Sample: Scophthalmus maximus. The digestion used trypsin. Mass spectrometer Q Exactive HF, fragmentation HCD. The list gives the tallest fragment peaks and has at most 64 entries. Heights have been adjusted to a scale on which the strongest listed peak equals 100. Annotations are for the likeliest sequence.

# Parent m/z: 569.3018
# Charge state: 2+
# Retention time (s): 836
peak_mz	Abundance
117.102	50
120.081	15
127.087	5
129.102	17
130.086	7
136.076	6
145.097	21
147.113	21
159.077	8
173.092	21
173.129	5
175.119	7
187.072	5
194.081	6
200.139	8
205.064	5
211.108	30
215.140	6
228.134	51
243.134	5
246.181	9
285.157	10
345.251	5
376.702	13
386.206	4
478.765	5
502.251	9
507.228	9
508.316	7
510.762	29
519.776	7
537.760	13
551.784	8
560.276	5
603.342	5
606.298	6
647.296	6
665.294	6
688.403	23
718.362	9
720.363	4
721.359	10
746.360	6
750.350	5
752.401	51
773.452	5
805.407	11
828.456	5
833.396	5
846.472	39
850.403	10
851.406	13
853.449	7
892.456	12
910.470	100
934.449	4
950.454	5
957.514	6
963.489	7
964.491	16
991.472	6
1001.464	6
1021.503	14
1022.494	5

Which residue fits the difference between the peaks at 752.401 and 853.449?
Subtraction gives 101.048, which matches the residue mass of threonine (T) (101.048).

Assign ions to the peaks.
mz,ion
147.113,y_1 +K
246.181,y_2 +V
345.251,y_3 +V
508.316,y_4 +Y
752.401,y_6 +PM[Oxidation]
376.702,y_6^2
853.449,y_7 +T
910.470,y_8 +G
519.776,y_9^2 +Q
228.134,b_2 +VQ
285.157,b_3 +G
386.206,b_4 +T
129.102,y_1-H2O
130.086,y_1-NH3
688.403,y_6-CH4SO
846.472,y_8-CH4SO
892.456,y_8-H2O
1021.503,y_9-NH3
510.762,y_9-H2O^2
211.108,b_2-NH3
200.139,a_2
159.077,int(GT)
507.228,int(PM[Oxidation]YV)
606.298,int(PM[Oxidation]YVV)
136.076,imm Y

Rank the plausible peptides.
VQGTPM[Oxidation]YVVK
Estimated confidence: high